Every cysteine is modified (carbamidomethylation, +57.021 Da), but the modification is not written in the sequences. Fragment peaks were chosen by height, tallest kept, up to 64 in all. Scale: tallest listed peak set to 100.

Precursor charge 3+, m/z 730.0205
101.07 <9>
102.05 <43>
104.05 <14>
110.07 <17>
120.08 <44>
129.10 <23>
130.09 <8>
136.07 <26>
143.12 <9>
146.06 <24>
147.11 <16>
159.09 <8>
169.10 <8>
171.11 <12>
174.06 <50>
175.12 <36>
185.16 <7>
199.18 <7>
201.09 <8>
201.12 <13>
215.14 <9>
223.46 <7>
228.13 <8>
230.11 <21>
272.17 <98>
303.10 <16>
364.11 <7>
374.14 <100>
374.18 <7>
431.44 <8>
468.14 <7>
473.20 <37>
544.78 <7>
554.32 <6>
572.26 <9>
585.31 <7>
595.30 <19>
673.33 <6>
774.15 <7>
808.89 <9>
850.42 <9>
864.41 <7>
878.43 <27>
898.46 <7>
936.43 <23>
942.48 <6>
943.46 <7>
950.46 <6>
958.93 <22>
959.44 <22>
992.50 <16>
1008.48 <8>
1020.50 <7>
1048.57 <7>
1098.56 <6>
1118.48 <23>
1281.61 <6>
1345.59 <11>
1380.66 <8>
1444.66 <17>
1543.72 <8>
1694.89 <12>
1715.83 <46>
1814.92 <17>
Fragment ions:
175.12 y1+ +R
272.17 y2+ +P
595.30 y5+ +HAD
1098.56 y9+
808.89 y13++
1715.83 y14+ +V
1814.92 y15+ +V
943.46 y16++ +A
174.06 b1+ +(ac)-M
303.10 b2+ +E
374.14 b3+ +A
473.20 b4+ +V
572.26 b5+ +V
958.93 b16++
146.06 a1+
143.12 internal-AV-CO
171.11 internal-AV
201.09 internal-EA
228.13 internal-NL
101.07 imm(Q)
102.05 imm(E)
104.05 imm(M)
110.07 imm(H)
136.07 imm(Y)
959.44 b16++ iso1
Match: (ac)-MEAVVNLYQEVM(ox)KHADPR (0.99)
Formula: C94H150N26O30S2; Monoisotopic mass: 2187.0453 Da; Intensity explained: 60%; Bond coverage: 9 of 17; Protein match: Very long chain fatty acid elongase 1 (ELOVL1, Q9BW60); Location: 1-18; Taxon: Homo sapiens; Precursor neutral mass: 2187.040 Da; Residues the ladder does not order: N6-Q9, E10-K13, H14-D16

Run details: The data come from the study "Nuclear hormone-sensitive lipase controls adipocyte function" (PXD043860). organism=Homo sapiens. The proteins were cleaved with trypsin. Which instrument? Q Exactive. Fragment peaks have been charge-reduced to 1+ wherever their charge could be determined.